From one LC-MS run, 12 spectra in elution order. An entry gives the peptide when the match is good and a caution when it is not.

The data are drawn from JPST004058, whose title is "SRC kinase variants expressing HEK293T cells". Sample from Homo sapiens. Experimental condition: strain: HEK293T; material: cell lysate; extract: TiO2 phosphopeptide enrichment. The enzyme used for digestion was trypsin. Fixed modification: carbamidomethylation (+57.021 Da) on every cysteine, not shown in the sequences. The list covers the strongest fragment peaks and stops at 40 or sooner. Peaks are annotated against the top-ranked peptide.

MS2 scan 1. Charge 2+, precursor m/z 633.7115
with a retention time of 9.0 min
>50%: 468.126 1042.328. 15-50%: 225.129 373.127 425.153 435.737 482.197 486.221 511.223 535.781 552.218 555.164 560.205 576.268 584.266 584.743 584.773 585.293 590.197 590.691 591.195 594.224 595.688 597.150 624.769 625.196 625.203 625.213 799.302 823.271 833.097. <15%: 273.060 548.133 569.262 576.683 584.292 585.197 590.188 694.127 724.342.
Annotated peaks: 468.13 b3 | 552.22 y5 | 555.16 b4 | 590.20 y9^2 | 625.20 precursor-NH3^2 | 799.30 y7 | 1042.33 y8
Best hit: SHY(+79.97)SCGGCMK
Probability: 0.99
Lower-ranked matches: none close
Intensity explained: 31%
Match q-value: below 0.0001
Protein: Zinc finger protein 552 (ZNF552, Q9H707)
Order not shown by the fragments: G6-K10

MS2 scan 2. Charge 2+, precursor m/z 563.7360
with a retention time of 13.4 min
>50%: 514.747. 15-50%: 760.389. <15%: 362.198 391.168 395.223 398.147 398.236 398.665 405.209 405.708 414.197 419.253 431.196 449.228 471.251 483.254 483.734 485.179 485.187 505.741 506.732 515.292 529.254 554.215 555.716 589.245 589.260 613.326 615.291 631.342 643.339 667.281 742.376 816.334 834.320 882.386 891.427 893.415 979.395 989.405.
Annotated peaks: 362.20 y3 | 398.15 b3 | 485.18 b4 | 514.75 precursor-H3PO4^2 | 631.34 y6-H3PO4 | 667.28 b6-H3PO4 | 760.39 y7-H3PO4 | 882.39 b8-H3PO4 | 891.43 y8-H3PO4 | 989.41 y8
Best hit: HMESLS(+79.97)QSK
Probability: 0.55
Lower-ranked matches: HMES(+79.97)LSQSK, probability 0.25; HMESLSQS(+79.97)K, probability 0.15
Localization is not certain.
Protein: Enhancer of mRNA-decapping protein 3 (EDC3, Q96F86)

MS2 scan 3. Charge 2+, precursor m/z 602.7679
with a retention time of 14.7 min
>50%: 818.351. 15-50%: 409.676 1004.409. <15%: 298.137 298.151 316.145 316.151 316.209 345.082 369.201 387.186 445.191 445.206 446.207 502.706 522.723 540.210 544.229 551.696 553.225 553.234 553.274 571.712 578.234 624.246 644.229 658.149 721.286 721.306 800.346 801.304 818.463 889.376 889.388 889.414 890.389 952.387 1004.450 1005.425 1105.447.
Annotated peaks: 298.14 b3-H2O | 316.15 b3 | 345.08 int. TY(+79.97) | 387.19 b4 | 409.68 y6^2 | 445.19 y7^2 | 502.71 y8^2 | 544.23 y9-H2O^2 | 553.23 y9^2 | 644.23 int. PTY(+79.97)TT | 721.29 y5 | 800.35 y6-H2O | 801.30 y6-NH3 | 818.35 y6 | 889.38 y7 | 1004.41 y8 | 1105.45 y9
Best hit: VTDAPTY(+79.97)TTR
Probability: 0.99
Lower-ranked matches: none close
Intensity explained: 76%
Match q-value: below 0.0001
Protein: CDKN2A-interacting protein (CDKN2AIP, Q9NXV6)
Order not shown by the fragments: T6-R10

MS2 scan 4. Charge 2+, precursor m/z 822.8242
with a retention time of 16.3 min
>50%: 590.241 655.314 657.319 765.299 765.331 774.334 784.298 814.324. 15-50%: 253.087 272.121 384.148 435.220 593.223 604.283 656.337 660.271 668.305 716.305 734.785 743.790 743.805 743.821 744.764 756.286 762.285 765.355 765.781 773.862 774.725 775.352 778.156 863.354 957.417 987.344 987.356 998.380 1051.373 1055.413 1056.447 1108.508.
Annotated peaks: 590.24 b7 | 716.31 b15-H3PO4^2 | 734.79 y14-H2O^2 | 743.79 y14^2 | 756.29 b15-H2O^2 | 762.29 b9 | 765.30 b15^2 | 784.30 y6 | 814.32 precursor-NH3^2 | 957.42 y9-H3PO4 | 998.38 y8 | 1055.41 y9
Best hit: SASSGAEGDVS(+79.97)SEREP
Probability: 0.50
Lower-ranked matches: SASSGAEGDVSS(+79.97)EREP, probability 0.40
Localization is not certain.
Protein: D-aminoacyl-tRNA deacylase 1 (DTD1, Q8TEA8)

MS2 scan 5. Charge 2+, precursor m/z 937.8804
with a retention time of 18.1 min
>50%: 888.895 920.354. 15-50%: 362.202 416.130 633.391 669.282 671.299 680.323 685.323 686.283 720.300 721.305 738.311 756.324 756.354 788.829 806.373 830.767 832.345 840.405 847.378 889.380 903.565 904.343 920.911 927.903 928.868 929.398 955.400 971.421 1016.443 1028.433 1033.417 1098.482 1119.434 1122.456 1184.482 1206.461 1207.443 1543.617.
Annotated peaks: 362.20 y3 | 669.28 b6 | 680.32 y7 | 738.31 b7-H2O | 756.32 b7 | 788.83 y16-H3PO4^2 | 806.37 y9-H3PO4 | 832.35 y17-H3PO4^2 | 888.90 precursor-H3PO4^2 | 904.34 y9 | 928.87 precursor-H2O^2 | 971.42 b9 | 1028.43 b10 | 1119.43 y11 | 1184.48 b12-H3PO4 | 1206.46 y12 | 1543.62 b16-H3PO4
Best hit: LSSSMYSSQGS(+79.97)SGSSQSK
Probability: 0.70
Lower-ranked matches: LSSSMYSSQGSS(+79.97)GSSQSK, probability 0.10; LSSSMYSSQGSSGSS(+79.97)QSK, probability 0.05; LSSSMYSSQGSSGS(+79.97)SQSK, probability 0.05
Localization is not certain.
Protein: Mediator of RNA polymerase II transcription subunit 1 (MED1, Q15648)

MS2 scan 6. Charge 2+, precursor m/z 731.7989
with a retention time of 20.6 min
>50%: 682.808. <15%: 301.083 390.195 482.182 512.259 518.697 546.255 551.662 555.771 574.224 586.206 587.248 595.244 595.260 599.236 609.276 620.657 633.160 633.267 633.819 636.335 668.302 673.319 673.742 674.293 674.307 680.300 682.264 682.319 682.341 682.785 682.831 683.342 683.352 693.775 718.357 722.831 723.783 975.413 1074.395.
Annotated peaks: 390.20 y3 | 609.28 b6 | 682.81 precursor-H3PO4^2 | 975.41 b10-H3PO4
Best hit: TS(+79.97)GGLLS(+79.97)EAPNEK
Probability: 0.30
Lower-ranked matches: T(+79.97)SGGLLS(+79.97)EAPNEK, probability 0.25; none of these, probability 0.45
Localization is not certain.

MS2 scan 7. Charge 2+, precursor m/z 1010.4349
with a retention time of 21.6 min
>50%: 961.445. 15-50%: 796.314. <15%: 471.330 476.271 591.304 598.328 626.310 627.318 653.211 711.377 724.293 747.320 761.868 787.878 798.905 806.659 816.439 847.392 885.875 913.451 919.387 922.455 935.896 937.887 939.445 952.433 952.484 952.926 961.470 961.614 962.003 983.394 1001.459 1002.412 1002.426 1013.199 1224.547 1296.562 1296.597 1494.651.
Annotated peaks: 476.27 y4 | 591.30 y5 | 626.31 b6-H3PO4 | 724.29 b6 | 747.32 y13-H3PO4^2 | 796.31 y13^2 | 816.44 y7 | 847.39 y15-H3PO4^2 | 939.45 b9-H3PO4 | 961.45 precursor-H3PO4^2 | 1296.56 y11
Best hit: VETVS(+79.97)QPSES(+79.97)PKDTIDK
Probability: 0.85
Lower-ranked matches: VETVS(+79.97)QPS(+79.97)ESPKDTIDK, probability 0.05
Localization is not certain.
Intensity explained: 46%
Protein: Protein SCAF11 (SCAF11, Q99590)
Order not shown by the fragments: V1-V4, S5-Q6, P7-S10, P11-K12, T14-K17

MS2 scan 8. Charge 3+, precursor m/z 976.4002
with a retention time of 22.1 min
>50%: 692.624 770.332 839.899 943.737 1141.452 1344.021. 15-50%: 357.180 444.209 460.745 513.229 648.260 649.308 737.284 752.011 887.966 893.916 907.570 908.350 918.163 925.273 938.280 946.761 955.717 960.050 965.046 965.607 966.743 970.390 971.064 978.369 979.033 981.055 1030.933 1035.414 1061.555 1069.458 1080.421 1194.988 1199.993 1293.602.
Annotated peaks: 357.18 b3 | 444.21 b4 | 513.23 b5-H2O | 770.33 y6 | 943.74 precursor-H3PO4^3 | 970.39 precursor-H2O^3 | 1035.41 y18^2 | 1141.45 y20^2
Best hit: LQDSSDPDTGSEEEGSSRLS(+79.97)PPHS(+79.97)PR
Probability: 0.35
Lower-ranked matches: LQDSSDPDTGSEEEGSS(+79.97)RLSPPHS(+79.97)PR, probability 0.05; LQDSSDPDTGSEEEGS(+79.97)SRLSPPHS(+79.97)PR, probability 0.05; LQDSSDPDTGS(+79.97)EEEGSSRLSPPHS(+79.97)PR, probability 0.05; none of these, probability 0.50
Localization is not certain.

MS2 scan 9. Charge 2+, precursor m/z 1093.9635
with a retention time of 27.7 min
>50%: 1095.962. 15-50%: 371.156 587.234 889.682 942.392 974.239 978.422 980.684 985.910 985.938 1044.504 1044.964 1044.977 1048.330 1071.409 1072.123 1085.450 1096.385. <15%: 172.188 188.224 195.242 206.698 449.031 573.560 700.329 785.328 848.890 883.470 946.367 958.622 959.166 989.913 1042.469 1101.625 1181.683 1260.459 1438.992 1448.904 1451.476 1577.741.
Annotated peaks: 371.16 int. EPSG | 587.23 b6 | 700.33 b7 | 785.33 y7 | 985.91 y19^2 | 1042.47 b10 | 1044.96 precursor-H3PO4^2 | 1085.45 precursor-NH3^2 | 1260.46 y12
Best hit: SEPSGEINIDSSGETVGS(+79.97)GER
Probability: 0.75
Lower-ranked matches: SEPSGEINIDSSGET(+79.97)VGSGER, probability 0.15; none of these, probability 0.10
Localization is not certain.
Protein: Condensin-2 complex subunit D3 (NCAPD3, P42695)

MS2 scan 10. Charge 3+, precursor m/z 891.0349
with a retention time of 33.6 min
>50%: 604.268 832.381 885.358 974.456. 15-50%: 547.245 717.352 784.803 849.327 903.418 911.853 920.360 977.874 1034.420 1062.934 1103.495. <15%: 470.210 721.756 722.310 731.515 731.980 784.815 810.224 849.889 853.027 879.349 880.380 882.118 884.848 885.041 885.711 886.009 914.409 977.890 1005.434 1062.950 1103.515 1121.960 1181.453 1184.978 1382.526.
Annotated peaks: 470.21 b9-H3PO4^2 | 547.25 y4 | 604.27 y5 | 717.35 y6 | 784.80 b14^2 | 832.38 y7 | 849.33 b15^2 | 884.85 b16^2 | 885.04 precursor-H2O^3 | 885.36 precursor-NH3^3 | 903.42 y8 | 911.85 b17-NH3^2 | 920.36 b17^2 | 974.46 y9 | 977.87 b18^2 | 1034.42 b19^2 | 1062.93 b20^2 | 1103.50 y10 | 1181.45 b11 | 1382.53 b13
Best hit: RSAS(+79.97)PDDDLGSSNWEAADLGNEER
Probability: 0.70
Lower-ranked matches: RS(+79.97)ASPDDDLGSSNWEAADLGNEER, probability 0.15; none of these, probability 0.15
Localization is not certain.
Protein: Small acidic protein (SMAP, O00193)

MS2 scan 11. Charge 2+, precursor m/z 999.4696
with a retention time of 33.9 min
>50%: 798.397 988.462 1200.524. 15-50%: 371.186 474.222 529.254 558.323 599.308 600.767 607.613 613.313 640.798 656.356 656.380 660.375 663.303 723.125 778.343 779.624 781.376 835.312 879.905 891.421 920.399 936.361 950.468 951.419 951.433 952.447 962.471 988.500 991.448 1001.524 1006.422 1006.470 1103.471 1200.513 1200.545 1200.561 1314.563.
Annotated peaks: 371.19 b3 | 600.77 y10^2 | 613.31 b5 | 781.38 b7-NH3 | 798.40 b7 | 950.47 precursor-H3PO4^2 | 1006.42 y8 | 1103.47 y9 | 1200.52 y10 | 1314.56 y11
Best hit: LQELEANPPSDVY(+79.97)LSSR
Probability: 0.75
Lower-ranked matches: LQELEANPPSDVYLS(+79.97)SR, probability 0.10; LQELEANPPSDVYLSS(+79.97)R, probability 0.05
Localization is not certain.
Protein: Lysine-specific histone demethylase 1A (KDM1A, O60341)

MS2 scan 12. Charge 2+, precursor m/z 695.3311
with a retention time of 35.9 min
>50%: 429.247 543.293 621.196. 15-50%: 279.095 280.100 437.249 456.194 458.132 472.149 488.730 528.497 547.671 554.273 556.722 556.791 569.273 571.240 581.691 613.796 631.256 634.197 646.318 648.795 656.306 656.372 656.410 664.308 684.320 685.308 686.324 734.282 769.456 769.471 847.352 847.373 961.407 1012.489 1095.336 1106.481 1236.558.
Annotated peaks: 279.10 b2 | 429.25 y4 | 456.19 int. VY(+79.97)L | 458.13 int. DVY(+79.97) | 543.29 y5 | 569.27 int. VY(+79.97)LI | 613.80 y10^2 | 621.20 b4 | 656.37 y6 | 686.32 precursor-H2O^2 | 734.28 b5 | 769.46 y7 | 847.37 b6 | 961.41 b7 | 1012.49 y8
Best hit: YDVY(+79.97)LINPQGK
Probability: 0.98
Lower-ranked matches: none close
Intensity explained: 52%
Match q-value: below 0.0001
Protein: Methyl-CpG-binding protein 2 (MECP2, P51608)
Order not shown by the fragments: P8-K11